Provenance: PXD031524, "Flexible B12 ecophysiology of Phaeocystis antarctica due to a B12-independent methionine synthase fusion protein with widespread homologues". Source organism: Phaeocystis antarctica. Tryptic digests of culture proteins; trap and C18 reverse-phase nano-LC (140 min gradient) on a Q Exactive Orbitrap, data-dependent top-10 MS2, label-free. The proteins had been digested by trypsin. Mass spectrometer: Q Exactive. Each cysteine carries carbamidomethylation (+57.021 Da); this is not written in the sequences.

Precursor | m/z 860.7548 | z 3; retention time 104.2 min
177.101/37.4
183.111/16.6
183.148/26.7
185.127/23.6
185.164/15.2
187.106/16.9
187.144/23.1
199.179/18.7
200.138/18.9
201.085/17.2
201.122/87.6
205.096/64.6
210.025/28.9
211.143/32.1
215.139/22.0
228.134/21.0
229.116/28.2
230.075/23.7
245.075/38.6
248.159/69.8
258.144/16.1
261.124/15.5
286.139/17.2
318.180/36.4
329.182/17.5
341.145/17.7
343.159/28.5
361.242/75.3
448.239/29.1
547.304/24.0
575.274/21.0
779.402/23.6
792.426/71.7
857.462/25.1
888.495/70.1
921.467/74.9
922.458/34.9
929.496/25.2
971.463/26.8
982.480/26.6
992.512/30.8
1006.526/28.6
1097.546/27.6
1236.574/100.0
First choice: GFLAESANINDLVDEAEGM(+15.99)NILTK
Confidence: probable, 90%
Also possible: -
PTMs: oxidation on M19
Backbone bonds with an ion: 8 of 23
Organism: Phaeocystis antarctica
Observed mass: 2579.243 Da
Peak assignments:
mz,ion
177.101,a2
205.096,b2
248.159,y2
318.180,b3
343.159,int. IND
361.242,y3
792.426,y7
921.467,y8
992.512,y9
1236.574,y11